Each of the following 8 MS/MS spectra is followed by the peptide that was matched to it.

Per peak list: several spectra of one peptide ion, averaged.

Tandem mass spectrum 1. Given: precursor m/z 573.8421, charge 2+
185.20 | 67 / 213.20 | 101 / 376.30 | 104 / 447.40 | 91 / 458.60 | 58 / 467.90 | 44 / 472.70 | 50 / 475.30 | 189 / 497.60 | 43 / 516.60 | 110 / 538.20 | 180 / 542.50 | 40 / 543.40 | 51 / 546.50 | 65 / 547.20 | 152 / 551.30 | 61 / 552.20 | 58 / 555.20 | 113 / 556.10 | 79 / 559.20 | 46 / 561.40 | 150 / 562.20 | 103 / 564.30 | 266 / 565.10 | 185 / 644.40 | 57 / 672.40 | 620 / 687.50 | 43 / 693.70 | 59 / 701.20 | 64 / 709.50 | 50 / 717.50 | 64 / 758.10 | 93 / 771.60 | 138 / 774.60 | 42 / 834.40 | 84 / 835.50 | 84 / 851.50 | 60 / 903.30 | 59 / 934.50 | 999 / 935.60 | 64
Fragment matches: 672.40 y6, 771.60 y7, 934.50 y8, 467.90 y8++, 213.20 b2, 376.30 b3, 475.30 b4, 185.20 a2, 447.40 a4, 935.60 y8 13C
Possible sequences: {"LVYVPSVLEK": "90%"}
Theoretical neutral mass: 1145.6696 Da; Order not fixed by the main ion series: L1-V2, P5-K10

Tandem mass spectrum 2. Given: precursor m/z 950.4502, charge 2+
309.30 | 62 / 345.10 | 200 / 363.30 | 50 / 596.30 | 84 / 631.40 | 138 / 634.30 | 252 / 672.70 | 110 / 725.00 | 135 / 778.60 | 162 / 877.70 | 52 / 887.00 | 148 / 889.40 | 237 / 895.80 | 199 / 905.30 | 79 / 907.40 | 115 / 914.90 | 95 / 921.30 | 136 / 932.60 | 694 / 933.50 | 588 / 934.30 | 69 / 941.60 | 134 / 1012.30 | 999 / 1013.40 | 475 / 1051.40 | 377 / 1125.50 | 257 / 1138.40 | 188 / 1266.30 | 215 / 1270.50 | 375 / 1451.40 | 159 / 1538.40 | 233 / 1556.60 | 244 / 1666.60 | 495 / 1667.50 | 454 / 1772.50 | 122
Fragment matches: 363.30 y3, 634.30 y6, 1012.30 y9, 1125.50 y10, 778.60 y15++, 345.10 b3, 631.40 b6, 1051.40 b10, 1138.40 b11, 1266.30 b12, 1666.60 b16, 941.60 precursor-H2O++, 1013.40 y9 13C, 1667.50 b16 13C
Possible sequences: {"KSESQASGIYSQAEAESK": "99%"}
Theoretical neutral mass: 1898.8858 Da; Order not fixed by the main ion series: K1-E3, S4-A6, S7-G8, A13-A15, S17-K18

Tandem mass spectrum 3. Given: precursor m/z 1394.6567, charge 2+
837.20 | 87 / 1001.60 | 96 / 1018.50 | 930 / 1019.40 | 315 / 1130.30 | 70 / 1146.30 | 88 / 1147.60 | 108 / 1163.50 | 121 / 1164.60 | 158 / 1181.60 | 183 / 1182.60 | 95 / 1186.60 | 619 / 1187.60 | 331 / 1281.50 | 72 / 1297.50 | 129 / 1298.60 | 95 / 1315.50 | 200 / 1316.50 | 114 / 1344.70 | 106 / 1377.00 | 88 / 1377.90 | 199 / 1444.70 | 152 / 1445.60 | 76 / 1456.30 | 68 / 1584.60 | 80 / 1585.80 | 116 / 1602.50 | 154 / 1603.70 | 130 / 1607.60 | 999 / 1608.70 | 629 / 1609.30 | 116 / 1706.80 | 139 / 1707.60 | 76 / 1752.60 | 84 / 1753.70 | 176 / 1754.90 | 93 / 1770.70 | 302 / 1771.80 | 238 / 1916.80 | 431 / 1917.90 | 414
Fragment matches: 1018.50 y10, 1186.60 y12, 1315.50 y13, 1444.70 y14, 1607.60 y15, 1706.80 y16, 1916.80 y18, 1281.50 y24++, 1181.60 b11, 1344.70 b12, 1602.50 b14, 1770.70 b16, 1297.50 y13-H2O, 1163.50 b11-H2O, 1164.60 b11-NH3, 1584.60 b14-H2O, 1753.70 b16-NH3, 1019.40 y10 13C, 1182.60 b11 13C, 1187.60 y12 13C, 1298.60 y13-H2O 13C, 1603.70 b14 13C, 1608.70 y15 13C, 1771.80 b16 13C, 1917.90 y18 13C
Possible sequences: {"INANNDETPLVYEEPAPPFSGQSNGK": "90%"}
Theoretical neutral mass: 2787.2988 Da; Order not fixed by the main ion series: I1-N2, A3-T8, P9-L10, P15-A16, P17-K26

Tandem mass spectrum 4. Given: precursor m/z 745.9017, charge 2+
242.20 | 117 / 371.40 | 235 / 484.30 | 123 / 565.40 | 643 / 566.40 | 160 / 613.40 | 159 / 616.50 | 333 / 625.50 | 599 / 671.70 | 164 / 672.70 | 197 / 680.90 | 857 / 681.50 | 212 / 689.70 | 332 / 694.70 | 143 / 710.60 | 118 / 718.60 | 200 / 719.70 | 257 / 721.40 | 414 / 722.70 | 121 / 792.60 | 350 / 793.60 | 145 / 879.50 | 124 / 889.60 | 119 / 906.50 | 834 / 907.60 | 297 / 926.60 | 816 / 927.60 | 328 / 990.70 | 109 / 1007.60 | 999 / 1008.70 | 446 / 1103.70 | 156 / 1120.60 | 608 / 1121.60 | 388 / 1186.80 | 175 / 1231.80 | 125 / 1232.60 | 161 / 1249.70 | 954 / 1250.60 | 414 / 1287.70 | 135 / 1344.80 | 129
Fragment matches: 565.40 y5, 721.40 y6, 792.60 y7, 906.50 y8, 1007.60 y9, 1120.60 y10, 1249.70 y11, 625.50 y11++, 689.70 y12++, 242.20 b2, 371.40 b3, 484.30 b4, 926.60 b8, 1186.80 b10, 1287.70 b11, 1344.80 b12, 889.60 y8-NH3, 990.70 y9-NH3, 1103.70 y10-NH3, 1231.80 y11-H2O, 1232.60 y11-NH3, 681.50 b6-H2O, 566.40 y5 13C, 793.60 y7 13C, 907.60 y8 13C, 927.60 b8 13C, 1008.70 y9 13C, 1121.60 y10 13C, 1250.60 y11 13C
Possible sequences: {"IQELTNARPYTGK": "99%"}
Theoretical neutral mass: 1489.7889 Da; Order not fixed by the main ion series: P9-Y10

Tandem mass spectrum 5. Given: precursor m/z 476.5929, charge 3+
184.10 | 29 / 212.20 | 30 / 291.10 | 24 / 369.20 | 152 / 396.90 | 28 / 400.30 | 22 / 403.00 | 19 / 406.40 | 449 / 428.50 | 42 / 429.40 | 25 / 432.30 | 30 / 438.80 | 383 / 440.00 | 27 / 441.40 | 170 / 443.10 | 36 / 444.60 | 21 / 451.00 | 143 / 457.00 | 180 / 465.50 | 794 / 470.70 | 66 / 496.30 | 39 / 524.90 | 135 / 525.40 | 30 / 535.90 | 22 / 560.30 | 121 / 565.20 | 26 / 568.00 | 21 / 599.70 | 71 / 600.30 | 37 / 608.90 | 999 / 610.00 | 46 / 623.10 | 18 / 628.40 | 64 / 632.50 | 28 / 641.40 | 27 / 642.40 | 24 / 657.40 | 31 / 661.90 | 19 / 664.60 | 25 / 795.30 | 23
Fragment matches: 565.20 y5, 795.30 y7, 496.30 y9++, 524.90 y10++, 560.30 y11++, 608.90 y12++, 406.40 y12+++, 657.40 y13++, 438.80 y13+++, 212.20 b2, 432.30 b9++, 641.40 b13++, 291.10 b3-H2O, 184.10 a2
Possible sequences: {"NPPAGPVTEHPAIK": "99%"}
Theoretical neutral mass: 1426.7569 Da; Order not fixed by the main ion series: P6-V7, T8-E9, H10-I13

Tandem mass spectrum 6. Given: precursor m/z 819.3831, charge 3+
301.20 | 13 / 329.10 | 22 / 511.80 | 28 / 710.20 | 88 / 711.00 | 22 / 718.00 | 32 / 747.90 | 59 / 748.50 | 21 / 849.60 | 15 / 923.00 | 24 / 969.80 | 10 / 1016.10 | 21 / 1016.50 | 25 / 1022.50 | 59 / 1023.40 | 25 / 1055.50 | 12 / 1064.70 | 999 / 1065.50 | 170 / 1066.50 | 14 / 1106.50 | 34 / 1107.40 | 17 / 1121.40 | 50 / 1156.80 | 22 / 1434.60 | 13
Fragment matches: 1022.50 y8, 923.00 y14++, 1016.10 y15++, 1064.70 y16++, 710.20 y16+++, 1121.40 y17++, 747.90 y17+++, 1156.80 y18++, 329.10 b4, 1434.60 b12, 718.00 b12++, 1023.40 y8 13C
Possible sequences: {"SGALPWFFEHFDPENYSVWK": "90%"}
Theoretical neutral mass: 2455.1273 Da; Order not fixed by the main ion series: S1-G2, F7-D12, P13-K20

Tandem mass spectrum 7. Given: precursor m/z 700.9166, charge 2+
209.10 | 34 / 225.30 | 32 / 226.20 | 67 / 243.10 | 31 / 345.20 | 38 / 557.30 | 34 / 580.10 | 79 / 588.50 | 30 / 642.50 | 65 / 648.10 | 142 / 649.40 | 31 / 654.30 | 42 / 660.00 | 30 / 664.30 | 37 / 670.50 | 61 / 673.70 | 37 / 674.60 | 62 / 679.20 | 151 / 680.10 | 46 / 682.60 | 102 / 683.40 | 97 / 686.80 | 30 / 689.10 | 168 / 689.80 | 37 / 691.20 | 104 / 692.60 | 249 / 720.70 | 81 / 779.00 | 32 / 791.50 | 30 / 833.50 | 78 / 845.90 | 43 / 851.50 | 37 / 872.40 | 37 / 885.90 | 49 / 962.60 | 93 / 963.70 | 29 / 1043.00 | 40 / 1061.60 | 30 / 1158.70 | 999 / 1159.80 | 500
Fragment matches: 345.20 y3, 557.30 y5, 833.50 y7, 962.60 y8, 1061.60 y9, 1158.70 y10, 580.10 y10++, 243.10 b2, 226.20 b2-NH3, 664.30 b6-NH3, 963.70 y8 13C, 1159.80 y10 13C
Possible sequences: {"NKPVEIYIVGIR": "99%"}
Theoretical neutral mass: 1399.8187 Da; Order not fixed by the main ion series: N1-K2, I6-Y7, I8-V9, G10-R12

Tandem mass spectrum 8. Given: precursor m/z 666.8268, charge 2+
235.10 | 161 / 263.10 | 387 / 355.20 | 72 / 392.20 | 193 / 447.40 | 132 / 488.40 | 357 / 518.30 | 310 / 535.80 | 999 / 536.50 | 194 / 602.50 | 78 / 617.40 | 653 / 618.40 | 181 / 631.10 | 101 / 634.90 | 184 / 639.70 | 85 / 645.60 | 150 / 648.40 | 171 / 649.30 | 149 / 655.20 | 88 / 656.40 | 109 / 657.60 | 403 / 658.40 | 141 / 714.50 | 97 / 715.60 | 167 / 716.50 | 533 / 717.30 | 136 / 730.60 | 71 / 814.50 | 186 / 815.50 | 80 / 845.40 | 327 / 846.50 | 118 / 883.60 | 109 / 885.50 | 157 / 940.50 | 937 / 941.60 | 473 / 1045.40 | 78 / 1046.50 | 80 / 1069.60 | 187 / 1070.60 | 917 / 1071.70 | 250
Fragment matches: 488.40 y4, 617.40 y5, 716.50 y6, 1070.60 y9, 535.80 y9++, 263.10 b2, 1045.40 b9, 235.10 a2, 845.40 b7 or y7, 657.60 precursor-H2O++, 618.40 y5 13C, 1071.70 y9 13C
Possible sequences: {"M[Oxidation]DPQEVESILR": "99%"}
Theoretical neutral mass: 1331.6391 Da; Order not fixed by the main ion series: M1-D2, P3-E5, S8-I9, L10-R11

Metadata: This one is from Schizosaccharomyces pombe. These are CID spectra. Fragment tolerance: 0.5 m/z.